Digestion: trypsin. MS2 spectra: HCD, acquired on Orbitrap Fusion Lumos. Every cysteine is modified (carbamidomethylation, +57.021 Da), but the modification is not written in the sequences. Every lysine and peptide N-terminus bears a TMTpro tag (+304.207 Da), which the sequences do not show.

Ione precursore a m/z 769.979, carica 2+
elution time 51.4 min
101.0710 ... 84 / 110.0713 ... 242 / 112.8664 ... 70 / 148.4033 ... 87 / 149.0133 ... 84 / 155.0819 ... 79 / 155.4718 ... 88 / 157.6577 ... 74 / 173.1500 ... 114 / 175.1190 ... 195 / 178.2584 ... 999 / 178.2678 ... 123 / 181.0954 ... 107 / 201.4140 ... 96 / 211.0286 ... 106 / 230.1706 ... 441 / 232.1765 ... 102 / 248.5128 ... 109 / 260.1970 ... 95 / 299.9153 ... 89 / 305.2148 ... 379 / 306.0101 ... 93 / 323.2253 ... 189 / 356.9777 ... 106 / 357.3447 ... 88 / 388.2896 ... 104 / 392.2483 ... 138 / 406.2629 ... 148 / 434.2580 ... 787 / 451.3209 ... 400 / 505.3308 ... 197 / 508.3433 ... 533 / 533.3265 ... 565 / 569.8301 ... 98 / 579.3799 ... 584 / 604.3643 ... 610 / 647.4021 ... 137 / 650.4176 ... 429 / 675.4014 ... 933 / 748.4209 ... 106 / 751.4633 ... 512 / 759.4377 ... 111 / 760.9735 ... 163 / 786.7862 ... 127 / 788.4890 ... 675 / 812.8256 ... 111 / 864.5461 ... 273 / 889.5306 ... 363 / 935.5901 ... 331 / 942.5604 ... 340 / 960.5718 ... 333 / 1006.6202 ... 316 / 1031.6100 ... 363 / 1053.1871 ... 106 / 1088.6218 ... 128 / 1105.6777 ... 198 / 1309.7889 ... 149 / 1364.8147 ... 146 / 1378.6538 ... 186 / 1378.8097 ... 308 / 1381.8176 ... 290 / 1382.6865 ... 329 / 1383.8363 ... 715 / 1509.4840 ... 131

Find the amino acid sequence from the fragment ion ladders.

The neutral mass calculated from the precursor m/z 769.979 and charge 2+ is 1537.943 Da.

y ladder from the C-terminus, baseline water + proton = 19.018:
y1 451.3209: +432.3031 = K(+304.21)
y2 508.3433: +57.0224 = G
y3 579.3799: +71.0366 = A
y4 650.4176: +71.0377 = A
y5 751.4633: +101.0457 = T
y6 864.5461: +113.0828 = L/I
y7 935.5901: +71.0440 = A
y8 1006.6202: +71.0301 = A
Remaining mass between the last y ion and MH+: 532.33 = tentatively D + L/I, or E + V, after taking off the terminal +304.21, order unknown

Reading from the N-terminal end, the b series starts at a proton (1.007):
b1 434.2580: +433.2507 = E with the terminal +304.21
b2 533.3265: +99.0685 = V
b3 604.3643: +71.0378 = A
b4 675.4014: +71.0371 = A
b5 788.4890: +113.0876 = L/I
b6 889.5306: +101.0416 = T
b7 960.5718: +71.0412 = A
b8 1031.6100: +71.0382 = A
b9 1088.6218: +57.0118 = G
Gap from the last b ion to MH+ - H2O: 432.32 = K(+304.21)

This spectrum was matched to EVAALTAAGK, which has a computed mass of 1537.932 Da. Caveat: nothing in these steps tells L from I.

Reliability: 0.99
Explained peaks: tag ion = 305.2148 | a1+ = 406.2629 | b1+ = 434.2580 | y1+ = 451.3209 | a2+ = 505.3308 | y2+ = 508.3433 | b2+ = 533.3265 | y3+ = 579.3799 | b3+ = 604.3643 | a4+ = 647.4021 | y4+ = 650.4176 | b4+ = 675.4014 | y5+ = 751.4633 | precursor-H2O++ = 760.9735 | b5+ = 788.4890 | y6+ = 864.5461 | b6+ = 889.5306 | y7+ = 935.5901 | b7-H2O+ = 942.5604 | b7+ = 960.5718 | y8+ = 1006.6202 | b8+ = 1031.6100 | b9+ = 1088.6218